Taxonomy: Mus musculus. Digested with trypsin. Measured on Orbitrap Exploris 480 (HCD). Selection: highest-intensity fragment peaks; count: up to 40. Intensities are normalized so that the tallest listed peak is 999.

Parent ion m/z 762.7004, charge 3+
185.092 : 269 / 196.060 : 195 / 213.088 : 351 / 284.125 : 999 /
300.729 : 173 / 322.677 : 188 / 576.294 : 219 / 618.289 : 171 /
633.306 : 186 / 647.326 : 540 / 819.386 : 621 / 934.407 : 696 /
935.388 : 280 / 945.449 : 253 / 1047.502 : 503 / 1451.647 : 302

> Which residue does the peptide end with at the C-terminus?
Arginine, i.e. R.

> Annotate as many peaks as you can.
| m/z | ion |
|---|---|
| 576.294 | y4 |
| 647.326 | y5 +A |
| 819.386 | y7 +GD |
| 934.407 | y8 +D |
| 1047.502 | y9 +L |
| 1451.647 | y12 +EQF |
| 945.449 | y15 2+ +YFK |
| 213.088 | b2 +DP |
| 284.125 | b3 +A |
| 185.092 | a2 |

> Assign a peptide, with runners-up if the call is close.
DPAIYFKEQFLDGDAWTNR
P(correct): 0.99
Other contenders: none found